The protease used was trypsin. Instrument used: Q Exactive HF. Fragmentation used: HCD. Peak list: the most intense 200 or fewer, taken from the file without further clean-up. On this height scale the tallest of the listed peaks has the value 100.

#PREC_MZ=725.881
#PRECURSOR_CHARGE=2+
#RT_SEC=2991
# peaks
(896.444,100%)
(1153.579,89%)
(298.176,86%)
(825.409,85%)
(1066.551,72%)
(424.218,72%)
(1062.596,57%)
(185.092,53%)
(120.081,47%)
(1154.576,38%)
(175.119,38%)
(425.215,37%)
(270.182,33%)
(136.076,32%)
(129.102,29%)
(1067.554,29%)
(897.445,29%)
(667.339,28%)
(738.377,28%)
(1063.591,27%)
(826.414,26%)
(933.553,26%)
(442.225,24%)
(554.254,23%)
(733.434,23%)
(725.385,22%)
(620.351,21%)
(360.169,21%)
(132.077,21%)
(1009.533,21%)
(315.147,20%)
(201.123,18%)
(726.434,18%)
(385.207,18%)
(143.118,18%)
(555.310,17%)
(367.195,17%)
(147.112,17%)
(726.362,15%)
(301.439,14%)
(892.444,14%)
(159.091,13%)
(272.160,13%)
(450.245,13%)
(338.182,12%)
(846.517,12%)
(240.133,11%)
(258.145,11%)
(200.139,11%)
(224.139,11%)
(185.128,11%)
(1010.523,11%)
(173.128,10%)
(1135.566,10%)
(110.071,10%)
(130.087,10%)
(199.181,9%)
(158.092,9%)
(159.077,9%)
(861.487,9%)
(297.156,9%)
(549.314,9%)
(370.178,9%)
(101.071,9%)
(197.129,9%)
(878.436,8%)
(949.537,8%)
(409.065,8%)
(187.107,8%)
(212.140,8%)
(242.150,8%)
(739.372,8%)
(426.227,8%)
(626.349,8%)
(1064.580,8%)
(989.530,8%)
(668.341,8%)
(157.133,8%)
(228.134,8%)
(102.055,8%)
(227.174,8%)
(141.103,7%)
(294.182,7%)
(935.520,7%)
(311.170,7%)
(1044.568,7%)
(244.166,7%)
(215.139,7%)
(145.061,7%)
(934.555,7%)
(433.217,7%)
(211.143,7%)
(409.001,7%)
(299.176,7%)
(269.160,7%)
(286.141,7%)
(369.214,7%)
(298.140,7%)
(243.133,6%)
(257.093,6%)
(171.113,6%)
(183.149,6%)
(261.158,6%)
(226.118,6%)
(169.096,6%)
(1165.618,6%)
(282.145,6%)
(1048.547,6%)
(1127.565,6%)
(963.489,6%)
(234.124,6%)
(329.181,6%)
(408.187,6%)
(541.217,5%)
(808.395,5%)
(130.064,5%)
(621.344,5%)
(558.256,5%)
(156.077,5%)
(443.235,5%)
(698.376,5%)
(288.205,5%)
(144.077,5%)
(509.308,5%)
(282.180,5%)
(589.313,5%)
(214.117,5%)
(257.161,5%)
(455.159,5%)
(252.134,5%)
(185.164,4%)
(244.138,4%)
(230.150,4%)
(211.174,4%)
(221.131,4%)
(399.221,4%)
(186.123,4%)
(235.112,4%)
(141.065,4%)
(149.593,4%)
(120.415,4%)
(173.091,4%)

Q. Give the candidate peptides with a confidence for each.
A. [Acetyl]-AALSGLASALESYR (very strong, 99%)

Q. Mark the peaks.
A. 102.055 is imm E, 136.076 is imm Y, 141.065 is internal AS-H2O, 143.118 is internal GL-CO, 145.061 is internal SG, 157.133 is internal AL-CO, 158.092 is y1-NH3, 159.077 is internal AS, 171.113 is internal GL, 173.128 is internal LS-CO, 175.119 is y1, 185.092 is b2, 185.128 is internal AL, 201.123 is internal LS, 215.139 is internal LE-CO, 240.133 is internal LSG-H2O, 242.150 is internal GLA, 243.133 is internal LE, 258.145 is internal LSG, 270.182 is a3, 272.160 is internal ALS, 298.176 is b3, 329.181 is internal ALSG, 338.182 is y2, 367.195 is b4-H2O, 385.207 is b4, 408.187 is y3-NH3, 424.218 is b5-H2O, 425.215 is y3, 442.225 is b5, 554.254 is y4, 555.310 is b6, 626.349 is b7, 667.339 is y5, 668.341 is y5 isotope, 738.377 is y6, 825.409 is y7, 826.414 is y7 isotope, 878.436 is y8-H2O, 896.444 is y8, 897.445 is y8 isotope, 1009.533 is y9, 1048.547 is y10-H2O, 1066.551 is y10, 1067.554 is y10 isotope, 1135.566 is y11-H2O, 1153.579 is y11, 1154.576 is y11 isotope

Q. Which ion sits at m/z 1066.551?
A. At m/z 1066.551: y10, corresponding to the last 10 residues (GLASALESYR), charge 1+.